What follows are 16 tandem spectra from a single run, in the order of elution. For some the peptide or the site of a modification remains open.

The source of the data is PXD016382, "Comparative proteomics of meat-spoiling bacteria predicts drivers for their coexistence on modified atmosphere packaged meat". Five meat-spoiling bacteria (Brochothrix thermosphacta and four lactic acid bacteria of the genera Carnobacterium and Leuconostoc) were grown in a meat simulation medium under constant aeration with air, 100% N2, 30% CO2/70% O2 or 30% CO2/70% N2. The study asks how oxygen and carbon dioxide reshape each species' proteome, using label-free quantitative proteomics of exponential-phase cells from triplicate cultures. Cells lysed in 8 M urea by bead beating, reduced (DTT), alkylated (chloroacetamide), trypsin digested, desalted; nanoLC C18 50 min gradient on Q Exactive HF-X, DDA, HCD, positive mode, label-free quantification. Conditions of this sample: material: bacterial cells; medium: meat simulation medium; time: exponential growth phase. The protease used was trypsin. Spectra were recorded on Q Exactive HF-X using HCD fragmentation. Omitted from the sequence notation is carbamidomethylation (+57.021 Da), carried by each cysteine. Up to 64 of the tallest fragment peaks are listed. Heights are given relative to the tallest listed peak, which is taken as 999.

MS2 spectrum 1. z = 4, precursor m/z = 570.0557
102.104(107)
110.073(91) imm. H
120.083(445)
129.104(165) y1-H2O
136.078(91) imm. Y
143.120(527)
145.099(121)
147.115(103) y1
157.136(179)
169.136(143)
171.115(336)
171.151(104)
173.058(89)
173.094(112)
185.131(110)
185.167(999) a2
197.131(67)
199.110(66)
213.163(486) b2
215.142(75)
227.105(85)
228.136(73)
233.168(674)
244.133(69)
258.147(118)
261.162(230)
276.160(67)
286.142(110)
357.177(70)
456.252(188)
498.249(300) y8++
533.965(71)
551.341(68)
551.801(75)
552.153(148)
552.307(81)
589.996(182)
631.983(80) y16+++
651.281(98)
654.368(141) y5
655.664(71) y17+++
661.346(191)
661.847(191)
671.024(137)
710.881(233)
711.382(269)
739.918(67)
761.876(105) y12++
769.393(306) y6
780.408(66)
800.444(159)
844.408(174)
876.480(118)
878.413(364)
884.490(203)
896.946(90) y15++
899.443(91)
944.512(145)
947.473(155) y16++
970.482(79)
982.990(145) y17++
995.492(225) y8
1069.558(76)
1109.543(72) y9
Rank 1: LVVATGNVHYLNPEDSTYRK isolated at M+1
Reliability: 0.99
Lower-ranked matches: none found
Molecular formula: C101H158N28O32 | Monoisotopic mass: 2275.1597 Da | Share of listed intensity explained: 33% | Bond coverage: 10 of 19

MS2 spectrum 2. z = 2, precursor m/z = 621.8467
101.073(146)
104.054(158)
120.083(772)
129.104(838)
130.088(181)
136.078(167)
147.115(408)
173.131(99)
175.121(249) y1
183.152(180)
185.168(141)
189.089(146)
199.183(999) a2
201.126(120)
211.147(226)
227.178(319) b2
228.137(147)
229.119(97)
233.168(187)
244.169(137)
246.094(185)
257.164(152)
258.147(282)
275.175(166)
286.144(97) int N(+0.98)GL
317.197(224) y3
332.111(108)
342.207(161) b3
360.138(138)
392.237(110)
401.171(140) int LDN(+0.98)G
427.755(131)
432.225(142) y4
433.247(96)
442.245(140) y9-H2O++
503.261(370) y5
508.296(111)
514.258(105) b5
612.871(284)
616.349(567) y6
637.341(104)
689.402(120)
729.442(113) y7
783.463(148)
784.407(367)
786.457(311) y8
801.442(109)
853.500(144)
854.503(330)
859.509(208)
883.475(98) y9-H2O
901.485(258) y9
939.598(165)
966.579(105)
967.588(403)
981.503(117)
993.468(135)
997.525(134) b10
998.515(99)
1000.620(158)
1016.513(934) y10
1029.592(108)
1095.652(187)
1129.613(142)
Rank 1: LLDN(+0.98)GLLADAAR
Reliability: 0.99
Lower-ranked matches: none found
Molecular formula: C53H91N15O19 | Monoisotopic mass: 1241.6616 Da | Share of listed intensity explained: 37% | Bond coverage: 10 of 11

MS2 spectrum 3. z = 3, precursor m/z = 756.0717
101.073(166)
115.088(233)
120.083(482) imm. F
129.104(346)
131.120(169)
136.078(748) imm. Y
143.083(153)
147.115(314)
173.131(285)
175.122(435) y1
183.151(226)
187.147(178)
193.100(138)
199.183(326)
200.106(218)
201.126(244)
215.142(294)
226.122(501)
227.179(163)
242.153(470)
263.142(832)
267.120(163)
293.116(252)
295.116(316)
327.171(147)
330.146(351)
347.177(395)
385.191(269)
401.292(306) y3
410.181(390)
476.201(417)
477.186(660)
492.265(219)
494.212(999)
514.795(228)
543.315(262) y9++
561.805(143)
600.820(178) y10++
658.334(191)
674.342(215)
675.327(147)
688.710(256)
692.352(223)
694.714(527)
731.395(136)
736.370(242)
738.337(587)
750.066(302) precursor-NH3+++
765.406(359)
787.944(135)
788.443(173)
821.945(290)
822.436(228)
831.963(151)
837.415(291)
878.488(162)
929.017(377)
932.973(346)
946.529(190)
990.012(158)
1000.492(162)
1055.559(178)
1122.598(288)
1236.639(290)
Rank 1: RYPFVGFTPDREIGNDLIR isolated at M+1
Reliability: 0.35
Lower-ranked matches: another sequence or form [0.65]

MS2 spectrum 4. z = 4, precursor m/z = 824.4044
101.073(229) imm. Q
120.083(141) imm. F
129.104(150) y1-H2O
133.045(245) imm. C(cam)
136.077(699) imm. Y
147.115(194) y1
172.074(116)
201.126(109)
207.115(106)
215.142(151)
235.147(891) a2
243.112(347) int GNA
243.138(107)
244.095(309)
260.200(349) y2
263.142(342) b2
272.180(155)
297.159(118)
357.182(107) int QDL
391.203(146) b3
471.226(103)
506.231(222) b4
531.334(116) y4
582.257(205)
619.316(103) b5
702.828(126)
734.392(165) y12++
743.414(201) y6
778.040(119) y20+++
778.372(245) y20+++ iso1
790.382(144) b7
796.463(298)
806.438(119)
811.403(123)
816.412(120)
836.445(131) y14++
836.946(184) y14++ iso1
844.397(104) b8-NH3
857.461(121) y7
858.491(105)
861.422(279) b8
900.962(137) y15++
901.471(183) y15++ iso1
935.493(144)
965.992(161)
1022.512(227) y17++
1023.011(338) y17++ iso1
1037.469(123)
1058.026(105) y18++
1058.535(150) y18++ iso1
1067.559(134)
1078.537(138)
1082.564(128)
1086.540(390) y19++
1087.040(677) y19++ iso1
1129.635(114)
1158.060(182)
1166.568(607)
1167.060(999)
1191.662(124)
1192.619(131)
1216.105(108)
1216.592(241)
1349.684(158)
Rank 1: YVQDLGNAVCGANEEGFHFINVNPDRDLK isolated at M+3
Reliability: 0.95
Lower-ranked matches: none found
Molecular formula: C143H215N41O47S | Monoisotopic mass: 3290.5415 Da | Share of listed intensity explained: 58% | Bond coverage: 18 of 28

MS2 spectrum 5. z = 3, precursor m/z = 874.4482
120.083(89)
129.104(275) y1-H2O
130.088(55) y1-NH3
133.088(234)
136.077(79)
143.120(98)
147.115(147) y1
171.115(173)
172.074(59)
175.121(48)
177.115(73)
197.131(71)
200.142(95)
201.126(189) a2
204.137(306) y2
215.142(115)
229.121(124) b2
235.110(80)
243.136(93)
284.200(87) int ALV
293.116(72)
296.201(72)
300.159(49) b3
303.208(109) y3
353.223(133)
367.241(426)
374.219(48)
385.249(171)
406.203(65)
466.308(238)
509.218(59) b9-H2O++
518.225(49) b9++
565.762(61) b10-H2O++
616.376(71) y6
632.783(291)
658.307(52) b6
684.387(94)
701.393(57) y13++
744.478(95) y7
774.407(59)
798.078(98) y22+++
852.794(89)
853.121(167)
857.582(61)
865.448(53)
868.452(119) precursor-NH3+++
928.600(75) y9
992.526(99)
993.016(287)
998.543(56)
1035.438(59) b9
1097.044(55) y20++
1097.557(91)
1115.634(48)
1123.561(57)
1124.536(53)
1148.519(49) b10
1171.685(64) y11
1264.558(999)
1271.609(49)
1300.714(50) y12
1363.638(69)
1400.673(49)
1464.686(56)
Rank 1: DIAKDDM(+15.99)ETLATENEAIKEALVGK isolated at M+1
Reliability: 0.99
Lower-ranked matches: none found
Molecular formula: C110H186N28O43S | Monoisotopic mass: 2619.2949 Da | Share of listed intensity explained: 31% | Bond coverage: 15 of 23

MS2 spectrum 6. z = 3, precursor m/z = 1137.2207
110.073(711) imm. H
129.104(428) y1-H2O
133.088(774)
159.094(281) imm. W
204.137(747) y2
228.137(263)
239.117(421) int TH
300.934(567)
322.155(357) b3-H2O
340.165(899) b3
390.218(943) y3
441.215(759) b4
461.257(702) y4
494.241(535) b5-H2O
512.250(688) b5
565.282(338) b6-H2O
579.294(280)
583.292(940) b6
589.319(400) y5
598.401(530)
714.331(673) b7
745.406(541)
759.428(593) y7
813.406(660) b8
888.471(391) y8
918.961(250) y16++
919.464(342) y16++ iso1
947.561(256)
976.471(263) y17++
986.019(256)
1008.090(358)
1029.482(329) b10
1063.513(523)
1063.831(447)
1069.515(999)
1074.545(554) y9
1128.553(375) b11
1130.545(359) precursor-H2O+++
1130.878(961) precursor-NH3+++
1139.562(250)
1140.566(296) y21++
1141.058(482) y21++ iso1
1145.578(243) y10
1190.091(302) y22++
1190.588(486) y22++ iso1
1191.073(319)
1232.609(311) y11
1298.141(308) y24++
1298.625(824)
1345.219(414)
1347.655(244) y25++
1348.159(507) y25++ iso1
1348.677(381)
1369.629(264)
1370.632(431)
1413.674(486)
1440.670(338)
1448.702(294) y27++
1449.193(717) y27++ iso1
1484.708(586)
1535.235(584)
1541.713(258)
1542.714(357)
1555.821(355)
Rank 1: TTHTAAMVTDVGGVDDKSFNQSAWEGLQAWGK isolated at M+2
Reliability: 0.80
Lower-ranked matches: TTHTAAMVTDVGGVDDKSFN(+0.98)QSAWEGLQAWGK isolated at M+1 [0.15]

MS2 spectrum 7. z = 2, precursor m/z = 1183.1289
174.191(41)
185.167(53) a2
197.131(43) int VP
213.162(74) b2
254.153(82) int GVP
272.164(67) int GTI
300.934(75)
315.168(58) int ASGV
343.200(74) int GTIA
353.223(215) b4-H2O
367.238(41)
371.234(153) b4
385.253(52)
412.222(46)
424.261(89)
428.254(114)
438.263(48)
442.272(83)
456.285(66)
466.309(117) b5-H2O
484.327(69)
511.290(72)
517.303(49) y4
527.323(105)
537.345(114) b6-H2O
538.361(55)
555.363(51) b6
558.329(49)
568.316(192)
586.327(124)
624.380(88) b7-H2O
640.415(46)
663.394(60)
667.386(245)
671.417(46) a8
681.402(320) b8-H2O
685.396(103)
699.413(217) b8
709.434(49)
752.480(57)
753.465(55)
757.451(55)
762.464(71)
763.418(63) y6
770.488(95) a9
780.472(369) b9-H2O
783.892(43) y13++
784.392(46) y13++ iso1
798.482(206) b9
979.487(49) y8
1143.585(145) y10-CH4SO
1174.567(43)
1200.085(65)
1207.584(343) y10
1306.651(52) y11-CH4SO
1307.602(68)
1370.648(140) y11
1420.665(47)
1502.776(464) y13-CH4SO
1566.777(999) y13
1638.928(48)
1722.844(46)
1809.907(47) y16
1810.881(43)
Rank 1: LVGTIASGVPVYPMSEM(+15.99)VEQLK isolated at M+1
Reliability: 0.90
Lower-ranked matches: none found
Molecular formula: C105H174N24O33S2 | Monoisotopic mass: 2363.2117 Da | Share of listed intensity explained: 67% | Bond coverage: 10 of 21

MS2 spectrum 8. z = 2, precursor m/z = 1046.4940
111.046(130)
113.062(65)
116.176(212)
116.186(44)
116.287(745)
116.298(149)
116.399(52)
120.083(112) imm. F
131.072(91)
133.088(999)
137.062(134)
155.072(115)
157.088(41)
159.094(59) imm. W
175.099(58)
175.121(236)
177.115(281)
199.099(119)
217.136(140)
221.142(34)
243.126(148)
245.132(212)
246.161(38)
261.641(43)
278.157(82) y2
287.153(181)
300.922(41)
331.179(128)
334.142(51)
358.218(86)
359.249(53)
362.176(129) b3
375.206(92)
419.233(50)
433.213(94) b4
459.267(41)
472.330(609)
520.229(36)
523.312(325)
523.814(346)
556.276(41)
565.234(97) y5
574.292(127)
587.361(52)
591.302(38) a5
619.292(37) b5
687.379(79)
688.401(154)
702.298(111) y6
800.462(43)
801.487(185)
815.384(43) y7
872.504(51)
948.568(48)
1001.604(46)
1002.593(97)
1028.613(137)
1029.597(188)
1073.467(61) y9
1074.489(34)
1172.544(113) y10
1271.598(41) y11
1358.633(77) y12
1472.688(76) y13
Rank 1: VDFAWNSVVEEIHGDDMK isolated at M+1
Reliability: 0.90
Lower-ranked matches: none found
Molecular formula: C92H135N23O31S | Monoisotopic mass: 2089.9415 Da | Share of listed intensity explained: 14% | Bond coverage: 11 of 17

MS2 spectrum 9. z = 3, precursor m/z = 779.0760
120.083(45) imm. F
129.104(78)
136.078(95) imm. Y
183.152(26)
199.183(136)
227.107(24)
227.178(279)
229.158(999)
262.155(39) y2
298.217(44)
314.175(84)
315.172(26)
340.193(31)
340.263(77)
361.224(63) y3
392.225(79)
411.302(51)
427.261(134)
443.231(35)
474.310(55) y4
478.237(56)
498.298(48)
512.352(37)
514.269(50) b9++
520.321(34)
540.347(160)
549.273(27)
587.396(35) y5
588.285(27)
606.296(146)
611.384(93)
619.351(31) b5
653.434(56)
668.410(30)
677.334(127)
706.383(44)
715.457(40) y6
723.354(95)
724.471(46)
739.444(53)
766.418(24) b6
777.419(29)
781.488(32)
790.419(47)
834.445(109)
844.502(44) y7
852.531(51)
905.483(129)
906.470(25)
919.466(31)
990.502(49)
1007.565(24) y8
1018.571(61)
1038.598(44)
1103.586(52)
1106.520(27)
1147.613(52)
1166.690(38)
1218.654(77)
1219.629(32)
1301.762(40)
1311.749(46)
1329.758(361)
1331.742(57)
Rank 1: KYDLVFFGGGQDYEQLIVSR isolated at M+1
Reliability: 0.90
Lower-ranked matches: none found
Molecular formula: C108H160N26O32 | Monoisotopic mass: 2333.1692 Da | Share of listed intensity explained: 11% | Bond coverage: 10 of 19

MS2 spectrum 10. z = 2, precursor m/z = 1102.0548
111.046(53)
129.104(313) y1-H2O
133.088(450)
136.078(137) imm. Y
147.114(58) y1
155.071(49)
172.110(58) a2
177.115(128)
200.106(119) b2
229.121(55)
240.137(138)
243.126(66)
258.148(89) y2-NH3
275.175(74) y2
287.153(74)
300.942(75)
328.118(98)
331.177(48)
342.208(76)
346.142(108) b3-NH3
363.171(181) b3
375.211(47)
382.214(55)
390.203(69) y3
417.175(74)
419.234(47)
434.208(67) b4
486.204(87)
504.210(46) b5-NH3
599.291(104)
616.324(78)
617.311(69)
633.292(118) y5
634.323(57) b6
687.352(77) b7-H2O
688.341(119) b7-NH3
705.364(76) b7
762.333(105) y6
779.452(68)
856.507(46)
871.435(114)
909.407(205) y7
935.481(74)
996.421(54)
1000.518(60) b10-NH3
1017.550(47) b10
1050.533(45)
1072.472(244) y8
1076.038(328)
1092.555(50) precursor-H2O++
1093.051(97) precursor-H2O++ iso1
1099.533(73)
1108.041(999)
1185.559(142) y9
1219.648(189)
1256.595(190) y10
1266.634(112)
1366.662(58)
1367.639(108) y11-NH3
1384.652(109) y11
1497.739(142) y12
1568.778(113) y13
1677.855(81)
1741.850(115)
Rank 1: QAYASLALQALYFENEDQK isolated at M+1
Reliability: 0.99
Lower-ranked matches: none found
Molecular formula: C99H148N24O33 | Monoisotopic mass: 2201.0641 Da | Share of listed intensity explained: 44% | Bond coverage: 15 of 18

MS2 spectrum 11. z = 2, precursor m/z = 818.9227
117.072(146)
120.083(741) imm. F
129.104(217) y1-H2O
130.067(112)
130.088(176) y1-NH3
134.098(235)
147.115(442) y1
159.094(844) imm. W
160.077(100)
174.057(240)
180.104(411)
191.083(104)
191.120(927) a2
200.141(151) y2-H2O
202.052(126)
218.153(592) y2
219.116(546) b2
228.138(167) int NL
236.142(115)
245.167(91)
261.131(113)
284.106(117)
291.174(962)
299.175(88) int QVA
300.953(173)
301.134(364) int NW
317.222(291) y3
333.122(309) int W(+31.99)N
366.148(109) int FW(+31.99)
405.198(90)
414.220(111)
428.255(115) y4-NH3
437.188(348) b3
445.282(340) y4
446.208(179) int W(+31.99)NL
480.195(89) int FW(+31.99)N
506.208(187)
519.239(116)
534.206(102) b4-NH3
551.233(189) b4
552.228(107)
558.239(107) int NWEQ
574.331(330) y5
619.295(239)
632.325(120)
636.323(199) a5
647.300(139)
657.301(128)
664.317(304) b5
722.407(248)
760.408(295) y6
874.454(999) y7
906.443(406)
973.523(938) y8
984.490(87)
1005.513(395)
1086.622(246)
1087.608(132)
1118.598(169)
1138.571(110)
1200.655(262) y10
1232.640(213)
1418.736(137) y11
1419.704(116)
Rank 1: AFW(+31.99)NLVNWEQVAK
Reliability: 0.90
Lower-ranked matches: none found
Molecular formula: C77H109N19O21 | Monoisotopic mass: 1635.8045 Da | Share of listed intensity explained: 63% | Bond coverage: 11 of 12

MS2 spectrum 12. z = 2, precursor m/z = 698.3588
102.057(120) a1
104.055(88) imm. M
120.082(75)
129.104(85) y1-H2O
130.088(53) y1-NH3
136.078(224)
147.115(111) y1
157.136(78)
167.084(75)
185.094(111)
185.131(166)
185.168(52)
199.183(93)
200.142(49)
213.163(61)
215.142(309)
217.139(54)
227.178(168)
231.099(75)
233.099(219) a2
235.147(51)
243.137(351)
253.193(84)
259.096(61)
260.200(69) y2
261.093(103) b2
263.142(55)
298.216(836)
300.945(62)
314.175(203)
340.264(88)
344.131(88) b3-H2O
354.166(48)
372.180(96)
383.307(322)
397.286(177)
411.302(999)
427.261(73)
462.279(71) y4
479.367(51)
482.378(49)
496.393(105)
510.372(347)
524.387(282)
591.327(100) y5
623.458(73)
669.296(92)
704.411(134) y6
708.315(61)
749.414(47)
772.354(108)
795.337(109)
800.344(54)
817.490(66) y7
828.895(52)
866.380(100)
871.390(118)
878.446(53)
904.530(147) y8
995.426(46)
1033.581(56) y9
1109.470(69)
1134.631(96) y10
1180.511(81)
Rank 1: EMTESLLEAMLK isolated at M+1
Reliability: 0.99
Lower-ranked matches: none found
Molecular formula: C59H103N13O21S2 | Monoisotopic mass: 1393.6833 Da | Share of listed intensity explained: 19% | Bond coverage: 9 of 11

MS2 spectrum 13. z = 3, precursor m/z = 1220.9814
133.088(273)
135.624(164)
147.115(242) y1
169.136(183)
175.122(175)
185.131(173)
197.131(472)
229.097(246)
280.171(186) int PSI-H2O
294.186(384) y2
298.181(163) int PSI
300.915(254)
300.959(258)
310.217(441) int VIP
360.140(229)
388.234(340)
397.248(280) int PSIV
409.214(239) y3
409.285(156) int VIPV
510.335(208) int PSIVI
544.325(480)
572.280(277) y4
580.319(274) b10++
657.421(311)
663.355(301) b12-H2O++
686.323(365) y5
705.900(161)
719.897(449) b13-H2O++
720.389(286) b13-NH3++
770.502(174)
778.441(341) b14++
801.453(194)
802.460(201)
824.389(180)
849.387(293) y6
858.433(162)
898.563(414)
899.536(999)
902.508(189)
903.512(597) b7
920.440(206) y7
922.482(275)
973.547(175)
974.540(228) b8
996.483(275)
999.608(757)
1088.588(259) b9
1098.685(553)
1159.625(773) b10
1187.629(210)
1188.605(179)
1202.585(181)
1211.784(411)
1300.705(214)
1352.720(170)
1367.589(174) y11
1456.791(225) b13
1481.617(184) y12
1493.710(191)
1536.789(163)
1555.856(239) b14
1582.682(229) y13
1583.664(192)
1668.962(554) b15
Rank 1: IDREYLIANAPSIVIPVIVTNGNM(+15.99)EAYNYDFK isolated at M+2
Reliability: 0.85
Lower-ranked matches: IDREYLIANAPSIVIPVIVTN(+0.98)GNM(+15.99)EAYNYDFK isolated at M+1 [0.05]
Molecular formula: C166H256N40O51S | Monoisotopic mass: 3657.8389 Da | Share of listed intensity explained: 46% | Bond coverage: 17 of 31

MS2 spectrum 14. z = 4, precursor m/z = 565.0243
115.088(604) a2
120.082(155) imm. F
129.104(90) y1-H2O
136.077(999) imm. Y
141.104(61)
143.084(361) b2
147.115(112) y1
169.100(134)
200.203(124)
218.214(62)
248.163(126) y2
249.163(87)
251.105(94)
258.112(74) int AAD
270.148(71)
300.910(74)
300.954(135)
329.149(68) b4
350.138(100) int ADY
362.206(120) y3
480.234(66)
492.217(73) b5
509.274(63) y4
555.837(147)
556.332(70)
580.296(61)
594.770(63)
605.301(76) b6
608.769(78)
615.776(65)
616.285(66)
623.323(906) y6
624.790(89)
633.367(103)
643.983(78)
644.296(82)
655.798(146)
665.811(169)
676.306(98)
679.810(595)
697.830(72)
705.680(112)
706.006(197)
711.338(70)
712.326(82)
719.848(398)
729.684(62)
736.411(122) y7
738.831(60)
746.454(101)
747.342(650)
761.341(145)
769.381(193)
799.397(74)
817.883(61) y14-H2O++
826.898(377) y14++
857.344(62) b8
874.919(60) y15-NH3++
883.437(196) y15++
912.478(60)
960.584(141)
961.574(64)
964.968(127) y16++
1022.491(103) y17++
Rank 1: AAADYLDVPLYQYLGGFNTK with a calcium ion in place of two protons (+37.947 Da); the site is not settled
Reliability: 0.90
Lower-ranked matches: none found

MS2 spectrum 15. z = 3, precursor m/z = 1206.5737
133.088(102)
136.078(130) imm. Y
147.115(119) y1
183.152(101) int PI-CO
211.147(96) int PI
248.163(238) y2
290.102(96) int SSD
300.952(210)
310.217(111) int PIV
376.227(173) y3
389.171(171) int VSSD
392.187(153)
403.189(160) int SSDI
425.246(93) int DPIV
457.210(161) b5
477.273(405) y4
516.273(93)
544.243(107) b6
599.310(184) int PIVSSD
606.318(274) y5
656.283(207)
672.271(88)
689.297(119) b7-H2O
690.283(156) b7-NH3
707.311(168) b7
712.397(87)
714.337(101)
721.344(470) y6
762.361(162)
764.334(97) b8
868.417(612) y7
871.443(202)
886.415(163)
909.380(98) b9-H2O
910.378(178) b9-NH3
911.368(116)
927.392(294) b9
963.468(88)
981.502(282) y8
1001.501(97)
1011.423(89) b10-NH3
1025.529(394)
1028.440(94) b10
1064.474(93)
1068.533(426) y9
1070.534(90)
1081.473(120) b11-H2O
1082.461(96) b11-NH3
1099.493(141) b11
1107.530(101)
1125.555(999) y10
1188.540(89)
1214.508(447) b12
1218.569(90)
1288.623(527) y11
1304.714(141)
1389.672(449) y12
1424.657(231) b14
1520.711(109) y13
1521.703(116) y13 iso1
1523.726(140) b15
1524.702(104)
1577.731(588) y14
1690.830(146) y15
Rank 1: AAANESYGYTADPIVSSDIIGMTYGSLFDETQTK isolated at M+2
Reliability: 0.99
Lower-ranked matches: none found
Molecular formula: C158H239N37O58S | Monoisotopic mass: 3614.6610 Da | Share of listed intensity explained: 77% | Bond coverage: 25 of 33

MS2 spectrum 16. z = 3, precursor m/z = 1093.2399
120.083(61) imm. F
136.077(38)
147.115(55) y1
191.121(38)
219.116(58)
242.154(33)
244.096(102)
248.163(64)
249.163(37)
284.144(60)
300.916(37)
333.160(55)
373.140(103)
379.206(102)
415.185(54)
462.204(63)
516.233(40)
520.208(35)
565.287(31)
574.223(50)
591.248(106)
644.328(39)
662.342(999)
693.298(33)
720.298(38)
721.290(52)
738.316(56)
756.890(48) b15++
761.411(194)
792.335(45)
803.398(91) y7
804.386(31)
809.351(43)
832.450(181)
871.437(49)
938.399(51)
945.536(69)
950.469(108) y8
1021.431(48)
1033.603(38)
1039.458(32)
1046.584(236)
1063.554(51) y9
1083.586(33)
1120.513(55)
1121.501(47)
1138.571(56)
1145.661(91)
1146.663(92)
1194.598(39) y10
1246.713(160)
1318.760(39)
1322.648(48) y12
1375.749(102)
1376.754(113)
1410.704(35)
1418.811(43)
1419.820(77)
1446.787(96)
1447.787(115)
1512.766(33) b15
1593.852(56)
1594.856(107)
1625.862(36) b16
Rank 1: MVGIILASHGEFAEGILQSGAMIFGEQENVK isolated at M+2
Reliability: 0.90
Lower-ranked matches: none found
Molecular formula: C145H231N37O45S2 | Monoisotopic mass: 3274.6366 Da | Share of listed intensity explained: 11% | Bond coverage: 8 of 30